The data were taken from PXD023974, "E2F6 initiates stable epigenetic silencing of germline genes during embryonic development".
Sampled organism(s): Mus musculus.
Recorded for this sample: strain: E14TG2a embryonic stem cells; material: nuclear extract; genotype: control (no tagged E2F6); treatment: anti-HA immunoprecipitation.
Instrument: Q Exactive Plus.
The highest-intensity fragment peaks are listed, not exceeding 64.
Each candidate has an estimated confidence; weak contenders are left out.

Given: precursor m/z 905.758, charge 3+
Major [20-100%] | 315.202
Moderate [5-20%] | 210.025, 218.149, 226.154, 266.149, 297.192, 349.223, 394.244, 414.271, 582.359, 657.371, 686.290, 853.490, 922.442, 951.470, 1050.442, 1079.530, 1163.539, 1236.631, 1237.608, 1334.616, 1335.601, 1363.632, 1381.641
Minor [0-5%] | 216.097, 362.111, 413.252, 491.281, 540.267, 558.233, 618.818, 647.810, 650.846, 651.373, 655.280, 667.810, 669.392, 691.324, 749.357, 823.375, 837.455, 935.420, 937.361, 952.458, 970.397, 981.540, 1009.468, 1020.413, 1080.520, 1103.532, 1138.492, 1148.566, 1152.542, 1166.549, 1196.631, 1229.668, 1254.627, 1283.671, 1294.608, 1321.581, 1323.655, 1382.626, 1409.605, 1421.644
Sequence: KPPAPPS(+79.97)PVQSQSPSTNWS(+79.97)PAVPAK
Confidence: near certain
Modifications: phosphorylation on S7 and phosphorylation on S19; Chemical formula: C115H181N31O41P2; Share of listed intensity explained: 76%; Cleavages seen: 13 of 24; Source protein: Serine/arginine repetitive matrix protein 1 (Srrm1, Q52KI8); Residues: 804-828; Order not fixed by the main ion series: K1-P2, P3-A4, P5-V9, P14-N17, P20-A21, A24-K25
Interpreted peaks: int(QS) at 216.097 | y2 at 218.149 | b2 at 226.154 | int(PPA) at 266.149 | y3-H2O at 297.192 | y3 at 315.202 | int(PPS(+79.97)) at 362.111 | b4 at 394.244 | y4 at 414.271 | b10^2 at 540.267 | int(PPS(+79.97)PV) at 558.233 | y6 at 582.359 | y12-H3PO4^2 at 618.818 | b12^2 at 647.810 | y7-H3PO4 at 651.373 | b7-H3PO4 at 657.371 | y12^2 at 667.810 | int(PPS(+79.97)PVQ) at 686.290 | b13^2 at 691.324 | y7 at 749.357 | y8-H3PO4 at 837.455 | b9-H3PO4 at 853.490 | y8 at 935.420 | b9 at 951.470 | b9 13C at 952.458 | b10-H3PO4 at 981.540 | b10 at 1079.530 | b10 13C at 1080.520 | b11 at 1166.549 | b12-H3PO4 at 1196.631 | y12-H3PO4 at 1236.631 | b13-H3PO4 at 1283.671 | b12 at 1294.608 | y13-H3PO4 at 1323.655 | y12 at 1334.616 | y12 13C at 1335.601 | b13-H2O at 1363.632 | b13 at 1381.641 | b13 13C at 1382.626 | y13 at 1421.644